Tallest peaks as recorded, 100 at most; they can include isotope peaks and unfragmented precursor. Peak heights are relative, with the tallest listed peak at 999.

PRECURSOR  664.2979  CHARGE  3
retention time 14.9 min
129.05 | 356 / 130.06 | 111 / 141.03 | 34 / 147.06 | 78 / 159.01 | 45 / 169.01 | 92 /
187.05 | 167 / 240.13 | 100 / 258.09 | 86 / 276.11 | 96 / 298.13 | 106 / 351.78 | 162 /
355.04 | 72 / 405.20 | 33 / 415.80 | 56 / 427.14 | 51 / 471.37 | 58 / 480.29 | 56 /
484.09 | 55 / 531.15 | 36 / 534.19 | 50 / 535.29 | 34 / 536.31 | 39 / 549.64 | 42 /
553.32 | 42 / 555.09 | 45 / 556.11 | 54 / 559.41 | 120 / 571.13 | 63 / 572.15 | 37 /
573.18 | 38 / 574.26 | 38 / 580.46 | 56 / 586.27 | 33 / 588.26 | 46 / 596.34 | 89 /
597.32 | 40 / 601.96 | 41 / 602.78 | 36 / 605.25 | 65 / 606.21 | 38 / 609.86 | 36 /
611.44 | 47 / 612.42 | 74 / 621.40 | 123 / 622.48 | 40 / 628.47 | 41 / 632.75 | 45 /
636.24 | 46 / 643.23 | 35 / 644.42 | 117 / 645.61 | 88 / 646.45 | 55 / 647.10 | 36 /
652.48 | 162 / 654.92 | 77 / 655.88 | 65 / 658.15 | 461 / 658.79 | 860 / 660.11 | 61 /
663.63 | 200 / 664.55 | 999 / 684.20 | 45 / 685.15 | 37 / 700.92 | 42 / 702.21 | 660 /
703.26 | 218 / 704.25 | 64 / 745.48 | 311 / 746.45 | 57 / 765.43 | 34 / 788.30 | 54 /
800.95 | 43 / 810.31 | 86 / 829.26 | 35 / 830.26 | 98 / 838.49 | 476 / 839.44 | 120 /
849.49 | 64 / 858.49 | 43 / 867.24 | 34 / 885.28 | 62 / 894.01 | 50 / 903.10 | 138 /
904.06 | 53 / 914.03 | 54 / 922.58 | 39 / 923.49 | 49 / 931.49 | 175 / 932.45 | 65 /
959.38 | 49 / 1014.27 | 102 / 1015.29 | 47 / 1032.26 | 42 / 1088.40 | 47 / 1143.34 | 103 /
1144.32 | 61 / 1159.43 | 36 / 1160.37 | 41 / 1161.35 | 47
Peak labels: 702.21 y6, 838.49 y15^2+, 658.15 parent-H2O^3+, 129.05 y1-H2O, 745.48 y13^2+, 703.26 y6 isotope, 931.49 y17^2+, 187.05 b2, 351.78 y6^2+, 903.10 y16^2+ or b9, 621.40 y17^3+, 559.41 y15^3+, 644.42 y11^2+, 298.13 b3-H2O, 1143.34 b11-H2O, 1014.27 b10-H2O, 830.26 y7, 276.11 y2, 169.01 b2-H2O, 258.09 y2-H2O, 810.31 y14^2+, 147.06 y1, 355.04 b4-H2O, 605.25 y5, 1144.32 b11-H2O isotope, 484.09 b5-H2O, 534.19 y4, 959.38 y8, 1088.40 y9, 1161.35 b11, 1015.29 b10-H2O isotope, 684.20 y6-H2O, 159.01 a2, 1032.26 b10, 1159.43 y10, 405.20 y3
Ranking:
- EGEGESDKAEEKPAEEEK, almost certain
Mods: none | Theoretical neutral mass: 1989.8651 Da | Bond coverage: 16 of 17

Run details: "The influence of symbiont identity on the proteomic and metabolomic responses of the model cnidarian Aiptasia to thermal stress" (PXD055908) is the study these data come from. Sample: Exaiptasia diaphana. Sample details: material: host tissue fraction (symbionts removed). Protein digestion was performed with trypsin. Instrument and fragmentation method: Orbitrap Fusion Lumos, HCD. MS2 resolution: low (0.5 m/z tolerance).